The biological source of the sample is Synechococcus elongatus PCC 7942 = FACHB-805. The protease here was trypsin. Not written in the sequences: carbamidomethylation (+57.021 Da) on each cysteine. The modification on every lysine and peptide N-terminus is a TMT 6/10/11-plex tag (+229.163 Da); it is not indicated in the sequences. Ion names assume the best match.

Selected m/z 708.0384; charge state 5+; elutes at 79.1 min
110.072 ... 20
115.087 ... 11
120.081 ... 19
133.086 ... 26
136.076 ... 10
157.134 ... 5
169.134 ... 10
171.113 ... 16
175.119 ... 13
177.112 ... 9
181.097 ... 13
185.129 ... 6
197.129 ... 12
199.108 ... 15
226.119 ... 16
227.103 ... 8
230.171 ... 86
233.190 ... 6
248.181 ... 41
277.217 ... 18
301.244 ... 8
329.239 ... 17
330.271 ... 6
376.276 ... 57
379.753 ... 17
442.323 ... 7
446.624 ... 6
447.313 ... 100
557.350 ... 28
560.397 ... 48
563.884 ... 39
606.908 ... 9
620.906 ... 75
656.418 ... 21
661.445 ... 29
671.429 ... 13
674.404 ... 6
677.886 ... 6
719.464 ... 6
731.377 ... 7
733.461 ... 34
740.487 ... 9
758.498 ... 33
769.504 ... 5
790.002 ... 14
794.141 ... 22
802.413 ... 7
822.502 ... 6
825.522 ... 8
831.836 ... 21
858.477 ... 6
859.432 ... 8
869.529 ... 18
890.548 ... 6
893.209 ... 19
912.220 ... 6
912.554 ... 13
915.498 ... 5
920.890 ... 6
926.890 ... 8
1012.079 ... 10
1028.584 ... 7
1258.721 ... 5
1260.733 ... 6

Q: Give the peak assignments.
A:
| m/z | ion |
|---|---|
| 376.276 | y(1)+ |
| 447.313 | y(2)+ |
| 560.397 | y(3)+ |
| 661.445 | y(4)+ |
| 758.498 | y(5)+ |
| 379.753 | y(5)++ |
| 329.239 | b(1)+ |
| 442.323 | b(2)+ |
| 557.350 | b(3)+ |
| 656.418 | b(4)+ |
| 769.504 | b(5)+ |
| 563.884 | b(6)++ |
| 620.906 | b(7)++ |
| 733.461 | b(9)++ |
| 790.002 | b(10)++ |
| 825.522 | b(11)++ |
| 1012.079 | b(14)++ |
| 794.141 | b(15)+++ |
| 831.836 | b(16)+++ |
| 869.529 | b(17)+++ |
| 893.209 | b(18)+++ |
| 926.890 | b(19)+++ |
| 740.487 | y(5)-H2O+ |
| 301.244 | a(1)+ |
| 157.134 | int(LA-CO) |
| 171.113 | int(TP-CO) |
| 181.097 | int(TP-H2O) |
| 185.129 | int(LA) |
| 199.108 | int(TP) |
| 226.119 | int(PQ) |
| 731.377 | int(EEDK) |
| 230.171 | intact tag |

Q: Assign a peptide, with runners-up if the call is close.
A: VIDVLKNPQLAEEDKILATPTLAK 0.99

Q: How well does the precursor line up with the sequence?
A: Calculation gives m/z 708.0355, hence an error of +4.1 ppm.

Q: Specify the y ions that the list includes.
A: y1, y2, y3, y4 and y5.